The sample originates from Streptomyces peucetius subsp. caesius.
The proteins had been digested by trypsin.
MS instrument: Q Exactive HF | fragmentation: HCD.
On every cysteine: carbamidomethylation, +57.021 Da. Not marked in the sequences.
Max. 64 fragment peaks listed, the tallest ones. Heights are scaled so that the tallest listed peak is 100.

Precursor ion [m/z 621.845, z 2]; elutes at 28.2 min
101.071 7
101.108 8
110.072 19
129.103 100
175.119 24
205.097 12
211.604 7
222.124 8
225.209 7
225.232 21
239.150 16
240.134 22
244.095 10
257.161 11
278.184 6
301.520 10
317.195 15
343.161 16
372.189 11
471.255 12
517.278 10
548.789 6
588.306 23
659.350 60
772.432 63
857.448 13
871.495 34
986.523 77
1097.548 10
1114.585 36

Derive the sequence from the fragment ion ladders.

The precursor m/z of 621.845 at charge 2+ translates to a neutral mass of 1241.675 Da.

Stepping through the y ions from the C-terminus, beginning from water plus a proton (19.018):
y1 175.119: +156.101 = R
y3 317.195: +142.076 = tentatively A + A
y5 517.278: +200.083 = a gap that could be A + E
y6 588.306: +71.028 = A
y7 659.350: +71.044 = A
y8 772.432: +113.082 = L/I
y9 871.495: +99.063 = V
y10 986.523: +115.028 = D
y11 1114.585: +128.062 = Q
Last y -> MH+ (whole peptide): 128.10 = K

We read the b series from the N-terminus, starting from a proton (1.007):
b2 257.161: +256.154 = a gap that could be K + Q
b3 372.189: +115.028 = D
b4 471.255: +99.066 = V

The steps fix KQDVLAA[gap 200.083][gap 142.076]R, where a mass stands for residues that they leave open. Read L as L or I.

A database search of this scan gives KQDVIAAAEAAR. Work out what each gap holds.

AE weighs 200.080, for the gap of 200.083.
AA weighs 142.074, for the gap of 142.076.
Calculated mass 1241.673 Da; observed 1241.675 Da.

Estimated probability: 0.99
Explained peaks: 175.119: y1; 317.195: y3; 517.278: y5; 588.306: y6; 659.350: y7; 772.432: y8; 871.495: y9; 986.523: y10; 1114.585: y11; 257.161: b2; 372.189: b3; 471.255: b4; 1097.548: y11-NH3; 548.789: y11-H2O²⁺; 239.150: b2-H2O; 240.134: b2-NH3; 101.108: a1; 244.095: internal QD; 343.161: internal QDV; 101.071: Q immonium